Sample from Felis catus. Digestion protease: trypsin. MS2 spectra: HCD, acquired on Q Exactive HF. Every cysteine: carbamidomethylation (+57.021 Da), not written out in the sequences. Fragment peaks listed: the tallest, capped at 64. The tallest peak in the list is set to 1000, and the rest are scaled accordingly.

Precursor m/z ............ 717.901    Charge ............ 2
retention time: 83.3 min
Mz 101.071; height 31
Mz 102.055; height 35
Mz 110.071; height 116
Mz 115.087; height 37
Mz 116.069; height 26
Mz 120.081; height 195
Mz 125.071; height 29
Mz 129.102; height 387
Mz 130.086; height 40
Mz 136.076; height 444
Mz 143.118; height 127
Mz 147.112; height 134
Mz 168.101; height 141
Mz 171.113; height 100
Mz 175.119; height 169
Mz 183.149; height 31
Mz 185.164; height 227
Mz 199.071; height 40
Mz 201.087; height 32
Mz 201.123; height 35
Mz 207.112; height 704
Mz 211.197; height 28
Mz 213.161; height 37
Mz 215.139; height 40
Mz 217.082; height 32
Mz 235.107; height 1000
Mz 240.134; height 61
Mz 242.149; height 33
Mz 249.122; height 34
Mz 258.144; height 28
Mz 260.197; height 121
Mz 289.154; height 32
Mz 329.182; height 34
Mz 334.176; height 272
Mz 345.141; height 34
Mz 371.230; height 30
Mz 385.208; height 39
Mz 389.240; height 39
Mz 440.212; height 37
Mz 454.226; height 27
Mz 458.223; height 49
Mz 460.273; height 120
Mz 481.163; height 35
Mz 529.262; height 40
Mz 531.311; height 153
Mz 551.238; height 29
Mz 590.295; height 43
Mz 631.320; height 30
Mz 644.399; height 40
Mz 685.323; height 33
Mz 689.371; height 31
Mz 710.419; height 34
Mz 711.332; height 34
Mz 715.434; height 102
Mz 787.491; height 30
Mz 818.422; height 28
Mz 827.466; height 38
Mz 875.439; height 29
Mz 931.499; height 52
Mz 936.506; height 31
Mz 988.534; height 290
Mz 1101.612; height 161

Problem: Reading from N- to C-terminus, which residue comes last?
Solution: Lysine, i.e. K.

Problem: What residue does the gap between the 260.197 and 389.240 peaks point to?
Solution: The residue mass of glutamate (E) is 129.043, which matches the gap of 129.043.

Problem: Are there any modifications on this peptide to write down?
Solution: No modifications to list.

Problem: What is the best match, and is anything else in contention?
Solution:
  AYVLGSEALAAELK | 99%

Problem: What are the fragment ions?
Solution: y1 +K = 147.112 | y2 +L = 260.197 | y3 +E = 389.240 | y4 +A = 460.273 | y5 +A = 531.311 | y6 +L = 644.399 | y7 +A = 715.434 | y9 +SE = 931.499 | y10 +G = 988.534 | y11 +L = 1101.612 | b2 +AY = 235.107 | b3 +V = 334.176 | y1-H2O = 129.102 | y1-NH3 = 130.086 | y3-H2O = 371.230 | a2 = 207.112 | int(LG-CO) = 143.118 | int(LG) = 171.113 | int(VL-CO) = 185.164 | int(SE-H2O) = 199.071 | int(EA) = 201.087 | int(VL) = 213.161 | int(SE) = 217.082 | int(LGS-H2O) = 240.134 | int(LGS) = 258.144 | int(GSEA) = 345.141 | int(EALA) = 385.208 | immonium E = 102.055 | immonium Y = 136.076

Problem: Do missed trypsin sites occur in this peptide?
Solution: The peptide contains none.

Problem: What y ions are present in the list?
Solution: y1, y2, y3, y4, y5, y6, y7, y9, y10 and y11.